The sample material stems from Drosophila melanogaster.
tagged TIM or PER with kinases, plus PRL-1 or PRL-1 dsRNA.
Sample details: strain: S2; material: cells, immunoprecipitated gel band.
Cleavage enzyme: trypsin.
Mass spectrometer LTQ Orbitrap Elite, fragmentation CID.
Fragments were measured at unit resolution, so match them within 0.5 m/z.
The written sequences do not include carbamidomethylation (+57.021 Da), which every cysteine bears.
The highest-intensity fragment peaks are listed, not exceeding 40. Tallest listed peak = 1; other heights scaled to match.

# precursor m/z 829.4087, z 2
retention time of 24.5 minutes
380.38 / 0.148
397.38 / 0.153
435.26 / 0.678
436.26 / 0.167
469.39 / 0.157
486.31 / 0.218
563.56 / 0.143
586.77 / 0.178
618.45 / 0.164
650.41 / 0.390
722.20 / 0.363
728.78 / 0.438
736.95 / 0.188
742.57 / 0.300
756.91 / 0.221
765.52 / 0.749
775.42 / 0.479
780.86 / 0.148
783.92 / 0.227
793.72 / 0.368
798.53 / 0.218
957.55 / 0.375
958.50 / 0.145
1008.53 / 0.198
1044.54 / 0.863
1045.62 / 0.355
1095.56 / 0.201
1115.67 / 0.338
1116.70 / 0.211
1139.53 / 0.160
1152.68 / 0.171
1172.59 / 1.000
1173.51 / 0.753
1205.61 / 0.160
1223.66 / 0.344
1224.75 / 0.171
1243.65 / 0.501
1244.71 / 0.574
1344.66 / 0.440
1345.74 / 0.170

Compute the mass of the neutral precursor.
It is 1656.803 Da, since (m/z − 1.00728) × 2 gives that value.

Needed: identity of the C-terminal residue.
R (arginine).

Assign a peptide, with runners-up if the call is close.
KGQTAGASFCSKPYR (prob. 99%)

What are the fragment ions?
y3 (435.26); y4 (563.56); y5 (650.41); y7 (957.55); y8 (1044.54); y9 (1115.67); y10 (1172.59); y10(2+) (586.77); y11 (1243.65); y12 (1344.66); y13(2+) (736.95); y14(2+) (765.52); b5 (486.31); b10 (1008.53); b11 (1095.56); b12 (1223.66); b14(2+) (742.57); b4-18 (397.38); b5-17 (469.39); b12-18 (1205.61); y3 M+1 (436.26); y7 M+1 (958.50); y8 M+1 (1045.62); y9 M+1 (1116.70); y10 M+1 (1173.51); b12 M+1 (1224.75); y12 M+1 (1345.74)

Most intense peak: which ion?
The ion y10 accounts for m/z 1172.59: the last 10 residues (GASFCSKPYR), charge 1+.